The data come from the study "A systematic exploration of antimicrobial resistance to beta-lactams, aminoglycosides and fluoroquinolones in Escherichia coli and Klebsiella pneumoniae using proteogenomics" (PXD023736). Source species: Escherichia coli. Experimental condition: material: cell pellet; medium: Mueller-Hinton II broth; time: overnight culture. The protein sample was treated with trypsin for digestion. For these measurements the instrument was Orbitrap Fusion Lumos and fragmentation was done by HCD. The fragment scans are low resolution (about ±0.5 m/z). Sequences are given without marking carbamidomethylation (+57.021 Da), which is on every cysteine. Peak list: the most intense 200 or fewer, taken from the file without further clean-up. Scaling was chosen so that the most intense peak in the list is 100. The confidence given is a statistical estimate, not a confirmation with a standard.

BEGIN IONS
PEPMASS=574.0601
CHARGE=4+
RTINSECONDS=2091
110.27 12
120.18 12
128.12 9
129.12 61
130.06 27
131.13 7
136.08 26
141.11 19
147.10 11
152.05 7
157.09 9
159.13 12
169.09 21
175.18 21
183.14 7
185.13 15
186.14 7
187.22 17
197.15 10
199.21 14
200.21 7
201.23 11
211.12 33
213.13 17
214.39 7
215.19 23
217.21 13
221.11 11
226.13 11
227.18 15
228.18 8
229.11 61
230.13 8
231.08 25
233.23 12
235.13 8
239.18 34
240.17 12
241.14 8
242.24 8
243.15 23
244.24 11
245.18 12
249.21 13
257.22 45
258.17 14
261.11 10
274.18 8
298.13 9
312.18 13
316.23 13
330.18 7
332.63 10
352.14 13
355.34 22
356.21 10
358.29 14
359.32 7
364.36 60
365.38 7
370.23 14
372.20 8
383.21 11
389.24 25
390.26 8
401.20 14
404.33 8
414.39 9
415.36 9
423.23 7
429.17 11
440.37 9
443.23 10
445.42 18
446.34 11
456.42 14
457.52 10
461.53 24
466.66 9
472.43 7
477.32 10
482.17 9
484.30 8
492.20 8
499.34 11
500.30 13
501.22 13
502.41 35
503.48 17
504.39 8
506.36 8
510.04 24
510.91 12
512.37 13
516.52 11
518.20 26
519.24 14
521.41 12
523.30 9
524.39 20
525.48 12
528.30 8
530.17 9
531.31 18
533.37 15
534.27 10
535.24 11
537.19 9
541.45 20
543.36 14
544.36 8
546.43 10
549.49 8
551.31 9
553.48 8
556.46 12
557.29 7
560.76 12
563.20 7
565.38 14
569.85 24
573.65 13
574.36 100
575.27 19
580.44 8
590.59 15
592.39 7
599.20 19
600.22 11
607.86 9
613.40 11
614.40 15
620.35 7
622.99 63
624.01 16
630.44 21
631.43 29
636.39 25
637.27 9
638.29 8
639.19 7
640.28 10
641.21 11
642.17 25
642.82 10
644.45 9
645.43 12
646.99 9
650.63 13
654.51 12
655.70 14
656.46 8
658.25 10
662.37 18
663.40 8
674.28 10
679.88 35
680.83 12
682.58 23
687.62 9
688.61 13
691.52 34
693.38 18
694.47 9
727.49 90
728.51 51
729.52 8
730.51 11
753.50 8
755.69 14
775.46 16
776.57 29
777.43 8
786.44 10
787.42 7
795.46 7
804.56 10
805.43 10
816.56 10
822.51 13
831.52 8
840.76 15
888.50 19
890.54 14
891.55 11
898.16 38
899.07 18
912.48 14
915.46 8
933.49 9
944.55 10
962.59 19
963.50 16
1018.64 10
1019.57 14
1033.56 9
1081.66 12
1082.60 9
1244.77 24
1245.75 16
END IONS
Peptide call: [+26.0157]-ETLEDAVKHPEKYPQLTIR 0.80
Precursor neutral mass: 2292.211 Da
Marked peaks: 175.18 y1, 389.24 y3, 502.41 y4, 630.44 y5, 727.49 y6, 364.36 y6^2+, 890.54 y7, 1018.64 y8, 1244.77 y10, 622.99 y10^2+, 691.52 y11^2+, 755.69 y12^2+, 840.76 y14^2+, 898.16 y15^2+, 962.59 y16^2+, 679.88 y17^3+, 257.22 b2, 370.23 b3, 499.34 b4, 614.40 b5, 912.48 b8, 239.18 b2-H2O, 229.11 a2, 136.08 imm(Y), 390.26 y3 M+1, 728.51 y6 M+1, 1245.75 y10 M+1